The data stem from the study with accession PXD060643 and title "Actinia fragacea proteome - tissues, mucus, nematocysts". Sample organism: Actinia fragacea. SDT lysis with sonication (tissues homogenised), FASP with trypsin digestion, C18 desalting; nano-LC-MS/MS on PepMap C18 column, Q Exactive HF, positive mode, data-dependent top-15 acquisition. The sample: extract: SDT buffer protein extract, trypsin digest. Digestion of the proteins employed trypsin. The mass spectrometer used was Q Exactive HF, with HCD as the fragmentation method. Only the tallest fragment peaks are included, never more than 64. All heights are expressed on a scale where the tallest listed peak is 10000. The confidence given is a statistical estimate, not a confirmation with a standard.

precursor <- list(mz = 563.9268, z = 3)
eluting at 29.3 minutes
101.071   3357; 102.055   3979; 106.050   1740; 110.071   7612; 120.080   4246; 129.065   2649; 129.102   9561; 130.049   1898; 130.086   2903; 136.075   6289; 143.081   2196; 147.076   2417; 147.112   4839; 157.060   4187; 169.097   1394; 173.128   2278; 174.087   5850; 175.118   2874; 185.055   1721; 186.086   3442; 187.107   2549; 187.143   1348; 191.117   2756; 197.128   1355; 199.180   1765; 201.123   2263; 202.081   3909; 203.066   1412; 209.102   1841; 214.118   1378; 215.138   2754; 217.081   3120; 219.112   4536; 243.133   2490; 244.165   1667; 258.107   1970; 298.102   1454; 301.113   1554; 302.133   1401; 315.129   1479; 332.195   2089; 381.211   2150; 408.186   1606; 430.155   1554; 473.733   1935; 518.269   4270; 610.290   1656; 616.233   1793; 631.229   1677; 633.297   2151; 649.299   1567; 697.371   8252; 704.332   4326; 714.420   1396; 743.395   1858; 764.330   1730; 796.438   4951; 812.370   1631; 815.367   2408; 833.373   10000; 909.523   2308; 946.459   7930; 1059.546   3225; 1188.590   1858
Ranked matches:
* NSDGQELIEADHYAK - 99%
PTMs: none | Chemical formula: C71H108N20O28 | Theoretical neutral mass: 1688.7642 Da | Precursor mass error: -3.3 ppm | Backbone bonds with an ion: 10 of 14 | Source protein: Spectrin alpha chain, non-erythrocytic 1-like (LOC116308157, A0A6P8J9G7) | Protein positions: 424-438 | Precursor neutral mass: 1688.759 Da | Peptide ends: one end was not made by the enzyme | Order not shown by the fragments: N1-S2, D3-Q5, Y13-A14
Assignments: 147.112 y1 | 381.211 y3 | 518.269 y4 | 633.297 y5 | 704.332 y6 | 833.373 y7 | 946.459 y8 | 473.733 y8^2+ | 1059.546 y9 | 1188.590 y10 | 202.081 b2 | 631.229 b6 | 129.102 y1-18 | 130.086 y1-17 | 201.123 y2-17 | 815.367 y7-18 | 408.186 y7-18^2+ | 185.055 b2-17 | 174.087 a2 | 186.086 GQ internal | 203.066 SD internal | 215.138 EL-28 internal | 243.133 EL internal | 258.107 QE internal | 301.113 DGQ internal | 315.129 GQE internal | 430.155 DGQE internal | 101.071 imm. Q | 102.055 imm. E | 110.071 imm. H | 136.075 imm. Y